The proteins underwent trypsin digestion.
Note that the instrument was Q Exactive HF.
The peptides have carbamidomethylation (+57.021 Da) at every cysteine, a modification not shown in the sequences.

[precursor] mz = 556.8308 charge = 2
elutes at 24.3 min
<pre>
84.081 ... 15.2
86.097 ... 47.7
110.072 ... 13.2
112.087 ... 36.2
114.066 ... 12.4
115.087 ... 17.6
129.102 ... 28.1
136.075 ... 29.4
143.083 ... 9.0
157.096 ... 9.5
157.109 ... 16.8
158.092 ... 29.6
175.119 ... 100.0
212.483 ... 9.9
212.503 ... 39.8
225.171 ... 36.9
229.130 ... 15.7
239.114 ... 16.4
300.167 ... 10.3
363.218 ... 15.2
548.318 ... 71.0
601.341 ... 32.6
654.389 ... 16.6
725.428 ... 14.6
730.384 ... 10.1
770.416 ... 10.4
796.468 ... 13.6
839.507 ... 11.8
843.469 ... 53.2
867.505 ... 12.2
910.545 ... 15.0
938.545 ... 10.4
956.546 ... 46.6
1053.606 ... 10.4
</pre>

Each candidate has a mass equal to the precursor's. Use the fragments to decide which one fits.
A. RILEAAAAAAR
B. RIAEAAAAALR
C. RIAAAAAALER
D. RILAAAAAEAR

Answer: A
Matched b and y ions per candidate: 11 for A, 4 for B, 4 for C and 6 for D.

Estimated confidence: very strong
Fragment assignments:
86.097: immonium L/I
112.087: immonium R-NH3
115.087: AA-CO internal
143.083: AA internal
157.109: y1-H2O
158.092: y1-NH3
175.119: y1
229.130: y2-NH3
300.167: y3-NH3
363.218: b7(2+)
548.318: precursor-NH3(2+)
601.341: y7
654.389: b6
725.428: b7
730.384: y8
796.468: b8
839.507: a9
843.469: y9
867.505: b9
910.545: a10
938.545: b10
956.546: y10